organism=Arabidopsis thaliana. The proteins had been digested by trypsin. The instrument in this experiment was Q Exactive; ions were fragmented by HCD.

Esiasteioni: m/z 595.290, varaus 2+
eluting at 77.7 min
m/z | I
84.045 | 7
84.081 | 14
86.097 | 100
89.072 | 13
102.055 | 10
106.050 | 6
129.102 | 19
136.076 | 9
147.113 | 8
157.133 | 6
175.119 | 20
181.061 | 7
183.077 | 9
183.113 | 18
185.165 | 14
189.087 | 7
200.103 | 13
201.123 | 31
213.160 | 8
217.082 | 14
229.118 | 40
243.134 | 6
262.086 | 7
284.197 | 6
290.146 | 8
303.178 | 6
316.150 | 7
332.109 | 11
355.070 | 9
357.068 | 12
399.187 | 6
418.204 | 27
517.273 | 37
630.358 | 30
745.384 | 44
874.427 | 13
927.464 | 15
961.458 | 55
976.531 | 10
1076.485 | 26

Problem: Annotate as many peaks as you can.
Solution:
* 175.12 = y1
* 290.15 = y2
* 418.20 = y3
* 517.27 = y4
* 630.36 = y5
* 745.38 = y6
* 874.43 = y7
* 961.46 = y8
* 1076.49 = y9
* 229.12 = b2
* 316.15 = b3
* 201.12 = a2
* 185.17 = internal-LV-CO
* 189.09 = internal-SE-CO
* 213.16 = internal-LV
* 217.08 = internal-SE
* 332.11 = internal-DSE
* 84.05 = imm. E-H2O
* 86.10 = imm. L/I
* 102.06 = imm. E

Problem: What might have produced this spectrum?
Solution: LDSEDLVQDR, confident